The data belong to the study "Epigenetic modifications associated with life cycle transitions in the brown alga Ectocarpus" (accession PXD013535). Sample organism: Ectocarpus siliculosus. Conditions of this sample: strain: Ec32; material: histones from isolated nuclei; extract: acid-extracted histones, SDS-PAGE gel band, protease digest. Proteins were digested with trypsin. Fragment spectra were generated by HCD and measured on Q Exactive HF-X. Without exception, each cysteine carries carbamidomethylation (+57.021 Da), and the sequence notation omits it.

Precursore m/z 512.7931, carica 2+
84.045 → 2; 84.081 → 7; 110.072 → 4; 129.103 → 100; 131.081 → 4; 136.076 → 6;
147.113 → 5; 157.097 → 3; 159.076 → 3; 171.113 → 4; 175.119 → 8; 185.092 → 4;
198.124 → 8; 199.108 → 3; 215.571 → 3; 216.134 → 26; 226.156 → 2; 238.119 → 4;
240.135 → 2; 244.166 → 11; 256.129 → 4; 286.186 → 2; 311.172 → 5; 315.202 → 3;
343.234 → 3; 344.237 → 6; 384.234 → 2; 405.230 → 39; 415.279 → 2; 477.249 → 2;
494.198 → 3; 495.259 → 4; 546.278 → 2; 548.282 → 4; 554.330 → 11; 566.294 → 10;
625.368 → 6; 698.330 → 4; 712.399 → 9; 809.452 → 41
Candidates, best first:
1. SKPSAPAAAPK (confidence 0.99)
Mods: none | Elemental formula: C45H77N13O14 | Precursor mass error: +0.3 ppm | Cleavages seen: 7 of 10 | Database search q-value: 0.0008 | Source protein: Uncharacterized protein (Esi_0042_0127, D7G0T4) | Termini: one end was not made by the enzyme | Order taken from the database: S1-K2, P6-A8
Interpreted peaks:
129.103	y1-H2O
809.452	y9
405.230	y9^2
216.134	b2
554.330	y6
244.166	y2
712.399	y8
198.124	b2-H2O
84.081	imm K-NH3
625.368	y7
147.113	y1
311.172	b7-H2O^2
185.092	internal PS
256.129	internal PSA
495.259	internal PSAPAA
131.081	internal SA-CO
238.119	internal PSA-H2O
157.097	internal PS-CO
199.108	b2-NH3
315.202	y3
159.076	internal SA
240.135	internal APA
226.156	y2-H2O